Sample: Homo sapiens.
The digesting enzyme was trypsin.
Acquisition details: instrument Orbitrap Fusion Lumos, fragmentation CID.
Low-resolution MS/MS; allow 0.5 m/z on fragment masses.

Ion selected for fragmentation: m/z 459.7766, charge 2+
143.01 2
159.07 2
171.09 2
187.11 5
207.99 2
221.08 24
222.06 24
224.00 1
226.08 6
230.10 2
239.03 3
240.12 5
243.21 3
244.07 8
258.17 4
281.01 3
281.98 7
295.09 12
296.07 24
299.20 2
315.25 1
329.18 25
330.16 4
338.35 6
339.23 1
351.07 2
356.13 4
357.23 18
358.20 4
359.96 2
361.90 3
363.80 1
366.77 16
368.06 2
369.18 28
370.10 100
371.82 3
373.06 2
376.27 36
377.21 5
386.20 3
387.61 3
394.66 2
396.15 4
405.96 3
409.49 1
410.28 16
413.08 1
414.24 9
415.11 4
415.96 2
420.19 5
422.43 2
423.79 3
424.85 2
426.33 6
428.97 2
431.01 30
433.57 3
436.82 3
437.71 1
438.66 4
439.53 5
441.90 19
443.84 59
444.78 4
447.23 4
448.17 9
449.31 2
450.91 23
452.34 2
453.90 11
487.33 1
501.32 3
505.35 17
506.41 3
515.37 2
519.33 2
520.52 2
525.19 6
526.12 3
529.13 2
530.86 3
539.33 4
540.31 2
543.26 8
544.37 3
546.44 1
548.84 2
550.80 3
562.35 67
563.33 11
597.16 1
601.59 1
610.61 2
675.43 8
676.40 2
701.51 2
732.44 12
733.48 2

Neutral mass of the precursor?
917.539 Da, i.e. (m/z − 1.00728) × 2.

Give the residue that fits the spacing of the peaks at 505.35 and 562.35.
The difference is 57.00, which corresponds to glycine (G), residue mass 57.02.

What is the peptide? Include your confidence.
VSGLGEK[TMT6plex]
Assignment confidence: very high, 99%
Next best: none in contention

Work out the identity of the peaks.
b2 187.11, b3-H2O 226.08, b3 244.07, a4 or y4-H2O++ 329.18, b4 357.23, y5++ 366.77, y1 376.27, y1 13C 377.21, b5-H2O 396.15, y6++ 410.28, b5 414.24, p-H2O++ 450.91, y2 505.35, y2 13C 506.41, b6-H2O 525.19, b6 543.26, y3 562.35, y3 13C 563.33, y4 675.43, y4 13C 676.40, y5 732.44, y5 13C 733.48